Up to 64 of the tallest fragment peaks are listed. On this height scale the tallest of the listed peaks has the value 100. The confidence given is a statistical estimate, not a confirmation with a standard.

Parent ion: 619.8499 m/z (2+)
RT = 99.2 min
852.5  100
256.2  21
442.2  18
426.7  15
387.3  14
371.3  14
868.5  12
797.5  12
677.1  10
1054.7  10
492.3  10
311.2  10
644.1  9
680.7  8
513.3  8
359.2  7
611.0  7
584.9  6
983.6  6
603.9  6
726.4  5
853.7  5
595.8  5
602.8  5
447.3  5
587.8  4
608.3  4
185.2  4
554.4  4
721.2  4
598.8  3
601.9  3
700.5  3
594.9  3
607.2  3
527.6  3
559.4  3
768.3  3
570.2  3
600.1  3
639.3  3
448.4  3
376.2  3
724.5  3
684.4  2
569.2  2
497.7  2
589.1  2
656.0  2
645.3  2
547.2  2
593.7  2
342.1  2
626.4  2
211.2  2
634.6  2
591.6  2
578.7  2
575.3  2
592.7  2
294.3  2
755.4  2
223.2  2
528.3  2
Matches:
1) ALAMPELAAPVR | secure
Mods: none
Elemental formula: C55H95N15O15S
Theoretical neutral mass: 1237.6853 Da
Precursor mass error: -0.0 ppm
Bonds covered: 7 of 11
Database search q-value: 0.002
Fragment assignments:
371.3,y3
442.2,y4
513.3,y5
626.4,y6
852.5,y8
426.7,y8^2+
983.6,y9
492.3,y9^2+
1054.7,y10
185.2,b2
256.2,b3
387.3,b4
726.4,b7
797.5,b8
868.5,b9
359.2,a4
611.0,p-H2O^2+

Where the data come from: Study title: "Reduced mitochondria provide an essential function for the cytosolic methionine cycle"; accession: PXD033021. Species of origin: Paratrimastix pyriformis. Sample conditions: material: cells; tmt channels: differential centrifugation subcellular fractions (LOPIT). Protease used: trypsin. MS instrument: Orbitrap Fusion | fragmentation: CID. Fragment m/z values are accurate only to about 0.5.